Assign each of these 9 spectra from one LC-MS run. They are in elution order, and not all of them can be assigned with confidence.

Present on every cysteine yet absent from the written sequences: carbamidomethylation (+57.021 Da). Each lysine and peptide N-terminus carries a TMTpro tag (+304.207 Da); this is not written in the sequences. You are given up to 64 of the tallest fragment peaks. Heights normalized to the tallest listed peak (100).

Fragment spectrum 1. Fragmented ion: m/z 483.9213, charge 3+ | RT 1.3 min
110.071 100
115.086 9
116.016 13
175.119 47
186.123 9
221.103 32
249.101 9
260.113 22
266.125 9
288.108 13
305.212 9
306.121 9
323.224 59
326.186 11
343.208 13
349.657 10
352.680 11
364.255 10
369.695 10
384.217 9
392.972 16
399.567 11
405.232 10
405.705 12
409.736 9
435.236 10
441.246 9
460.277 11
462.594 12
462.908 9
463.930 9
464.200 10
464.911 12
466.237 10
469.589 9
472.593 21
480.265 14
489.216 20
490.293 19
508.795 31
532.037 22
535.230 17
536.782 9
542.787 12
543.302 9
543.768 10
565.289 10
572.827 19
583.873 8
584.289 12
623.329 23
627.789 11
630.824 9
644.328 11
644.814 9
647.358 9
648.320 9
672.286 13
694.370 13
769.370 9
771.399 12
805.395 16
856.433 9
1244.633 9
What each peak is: nothing assigned
Match: no reliable match

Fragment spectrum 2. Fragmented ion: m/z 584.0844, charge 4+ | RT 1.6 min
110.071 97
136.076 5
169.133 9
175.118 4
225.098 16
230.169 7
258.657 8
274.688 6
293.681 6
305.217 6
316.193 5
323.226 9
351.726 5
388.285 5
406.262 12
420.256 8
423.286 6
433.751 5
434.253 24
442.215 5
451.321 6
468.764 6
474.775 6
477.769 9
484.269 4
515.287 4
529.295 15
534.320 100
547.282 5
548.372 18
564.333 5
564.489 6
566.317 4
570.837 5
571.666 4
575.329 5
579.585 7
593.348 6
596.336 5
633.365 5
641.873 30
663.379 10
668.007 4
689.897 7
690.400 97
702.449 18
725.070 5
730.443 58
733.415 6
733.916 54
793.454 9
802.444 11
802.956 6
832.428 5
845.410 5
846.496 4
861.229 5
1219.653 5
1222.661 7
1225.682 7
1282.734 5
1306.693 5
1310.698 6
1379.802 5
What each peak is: nothing assigned
Match: unassigned

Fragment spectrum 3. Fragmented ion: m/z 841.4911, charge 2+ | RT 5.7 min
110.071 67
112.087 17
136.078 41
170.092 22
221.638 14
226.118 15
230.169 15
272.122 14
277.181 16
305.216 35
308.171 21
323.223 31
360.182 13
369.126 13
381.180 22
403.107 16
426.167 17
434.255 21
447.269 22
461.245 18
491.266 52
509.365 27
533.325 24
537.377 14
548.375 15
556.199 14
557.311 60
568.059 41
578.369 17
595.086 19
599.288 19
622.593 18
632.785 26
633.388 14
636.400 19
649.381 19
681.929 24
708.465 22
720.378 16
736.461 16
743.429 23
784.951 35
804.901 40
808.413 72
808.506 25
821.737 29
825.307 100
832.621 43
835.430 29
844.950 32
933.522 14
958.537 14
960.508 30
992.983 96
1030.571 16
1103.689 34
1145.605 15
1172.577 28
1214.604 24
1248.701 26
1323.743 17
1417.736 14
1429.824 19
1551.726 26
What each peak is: nothing assigned
Match: no peptide assigned

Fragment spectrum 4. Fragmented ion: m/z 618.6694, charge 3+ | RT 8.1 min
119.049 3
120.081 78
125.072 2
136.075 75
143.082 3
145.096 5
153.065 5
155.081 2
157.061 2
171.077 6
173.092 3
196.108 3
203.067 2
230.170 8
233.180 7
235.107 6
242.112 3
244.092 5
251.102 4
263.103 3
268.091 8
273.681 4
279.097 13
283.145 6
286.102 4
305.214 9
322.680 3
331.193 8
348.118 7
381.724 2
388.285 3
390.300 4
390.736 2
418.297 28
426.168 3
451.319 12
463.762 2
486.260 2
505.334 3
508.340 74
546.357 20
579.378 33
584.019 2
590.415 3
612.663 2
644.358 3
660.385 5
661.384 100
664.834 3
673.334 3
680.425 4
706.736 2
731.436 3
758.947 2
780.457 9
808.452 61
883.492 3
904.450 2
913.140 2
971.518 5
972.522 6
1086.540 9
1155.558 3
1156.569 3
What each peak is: nothing assigned
Match: unassigned
Some peaks fit a peptide that may have been co-isolated: LQDFYDSTAGK [z=3] - y1 451.319, y2 508.340, b2 546.357, y3 579.378, b3 661.384, y4 680.425, b4 808.452, b5 971.518, b6 1086.540

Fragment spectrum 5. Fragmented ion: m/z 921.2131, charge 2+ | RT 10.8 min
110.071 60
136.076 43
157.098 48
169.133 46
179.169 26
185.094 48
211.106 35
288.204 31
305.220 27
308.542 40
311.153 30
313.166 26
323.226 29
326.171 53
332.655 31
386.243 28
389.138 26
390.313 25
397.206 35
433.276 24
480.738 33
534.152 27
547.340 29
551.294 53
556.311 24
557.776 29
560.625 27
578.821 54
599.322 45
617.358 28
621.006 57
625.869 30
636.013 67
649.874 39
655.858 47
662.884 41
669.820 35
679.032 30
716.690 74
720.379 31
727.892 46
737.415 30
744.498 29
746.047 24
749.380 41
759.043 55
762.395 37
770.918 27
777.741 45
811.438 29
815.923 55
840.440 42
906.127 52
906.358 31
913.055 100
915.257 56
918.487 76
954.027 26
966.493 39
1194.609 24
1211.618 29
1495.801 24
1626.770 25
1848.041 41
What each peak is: nothing assigned
Match: none found

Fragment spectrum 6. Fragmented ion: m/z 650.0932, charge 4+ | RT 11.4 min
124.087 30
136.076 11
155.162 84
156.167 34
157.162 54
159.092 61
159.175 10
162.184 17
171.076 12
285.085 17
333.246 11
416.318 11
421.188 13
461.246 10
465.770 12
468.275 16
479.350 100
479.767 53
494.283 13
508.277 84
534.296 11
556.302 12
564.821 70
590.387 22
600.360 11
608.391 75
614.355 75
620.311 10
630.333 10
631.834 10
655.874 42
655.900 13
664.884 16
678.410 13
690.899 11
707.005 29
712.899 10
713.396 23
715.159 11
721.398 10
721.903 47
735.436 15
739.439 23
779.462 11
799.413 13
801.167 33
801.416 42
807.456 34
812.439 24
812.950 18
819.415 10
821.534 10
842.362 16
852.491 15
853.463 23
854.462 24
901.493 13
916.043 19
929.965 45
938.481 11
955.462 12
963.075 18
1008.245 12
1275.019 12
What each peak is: nothing assigned
Match: unidentified

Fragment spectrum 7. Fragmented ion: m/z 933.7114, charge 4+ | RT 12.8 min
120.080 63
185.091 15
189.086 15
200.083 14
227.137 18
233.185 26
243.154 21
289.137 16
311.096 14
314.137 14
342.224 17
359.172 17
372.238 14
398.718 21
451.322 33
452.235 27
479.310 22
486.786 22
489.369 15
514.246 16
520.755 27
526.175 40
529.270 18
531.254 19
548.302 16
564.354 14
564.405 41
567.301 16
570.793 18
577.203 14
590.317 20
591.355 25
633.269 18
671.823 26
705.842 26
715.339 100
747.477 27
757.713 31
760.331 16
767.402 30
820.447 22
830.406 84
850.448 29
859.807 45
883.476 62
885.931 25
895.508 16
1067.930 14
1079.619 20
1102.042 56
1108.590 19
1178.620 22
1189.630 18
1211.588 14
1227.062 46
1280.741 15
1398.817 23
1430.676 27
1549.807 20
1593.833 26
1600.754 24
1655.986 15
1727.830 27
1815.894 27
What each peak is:
| m/z | ion |
|---|---|
| 451.322 | y1 +K |
| 564.405 | y2 +L |
| 895.508 | y5 +TDD |
| 1178.620 | y8 +APD |
| 398.718 | b4²⁺ |
| 1211.588 | b8 |
| 671.823 | b9²⁺ +M |
| 715.339 | b10²⁺ +S |
| 885.931 | b13²⁺ +ILD |
| 314.137 | int PDT |
| 120.080 | imm F |
Match: YRGDQDATMSILDISM[+15.9949]MTGFAPDTDDLK
Confidence: 0.45
Other contenders: YRGDQDATMSILDISMM[+15.9949]TGFAPDTDDLK, probability 0.45
The fragments leave the site open.

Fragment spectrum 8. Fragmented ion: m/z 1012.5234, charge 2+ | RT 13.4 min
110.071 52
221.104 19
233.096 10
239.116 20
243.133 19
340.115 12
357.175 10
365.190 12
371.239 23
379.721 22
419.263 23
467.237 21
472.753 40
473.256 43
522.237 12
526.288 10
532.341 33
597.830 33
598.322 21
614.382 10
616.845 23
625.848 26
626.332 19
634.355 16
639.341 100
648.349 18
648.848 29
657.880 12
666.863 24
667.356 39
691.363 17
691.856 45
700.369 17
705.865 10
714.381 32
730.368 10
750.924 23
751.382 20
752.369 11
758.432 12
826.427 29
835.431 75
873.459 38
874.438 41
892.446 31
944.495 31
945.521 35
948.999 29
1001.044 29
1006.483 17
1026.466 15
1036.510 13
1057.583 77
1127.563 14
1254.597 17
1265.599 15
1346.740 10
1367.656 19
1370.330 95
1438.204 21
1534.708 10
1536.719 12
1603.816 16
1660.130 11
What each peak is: nothing assigned
Match: unknown

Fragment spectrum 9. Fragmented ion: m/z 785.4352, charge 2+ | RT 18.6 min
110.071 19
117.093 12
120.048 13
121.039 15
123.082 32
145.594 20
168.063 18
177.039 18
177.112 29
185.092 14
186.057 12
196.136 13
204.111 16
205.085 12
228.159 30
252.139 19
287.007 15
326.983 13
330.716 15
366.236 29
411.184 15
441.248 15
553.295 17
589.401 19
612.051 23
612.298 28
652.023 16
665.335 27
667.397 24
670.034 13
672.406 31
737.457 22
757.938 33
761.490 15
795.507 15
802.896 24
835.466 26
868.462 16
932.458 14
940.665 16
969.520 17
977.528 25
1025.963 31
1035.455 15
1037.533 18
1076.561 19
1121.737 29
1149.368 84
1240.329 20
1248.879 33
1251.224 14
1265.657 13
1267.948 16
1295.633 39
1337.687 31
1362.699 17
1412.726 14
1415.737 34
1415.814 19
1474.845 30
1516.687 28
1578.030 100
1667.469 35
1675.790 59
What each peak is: nothing assigned
Match: no peptide assigned

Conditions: Material from Homo sapiens was analysed. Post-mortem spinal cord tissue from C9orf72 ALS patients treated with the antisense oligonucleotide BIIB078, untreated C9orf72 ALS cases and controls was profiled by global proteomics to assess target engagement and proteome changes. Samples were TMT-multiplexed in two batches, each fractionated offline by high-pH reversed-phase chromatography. Cleaved with trypsin. Setup: Orbitrap Astral, HCD.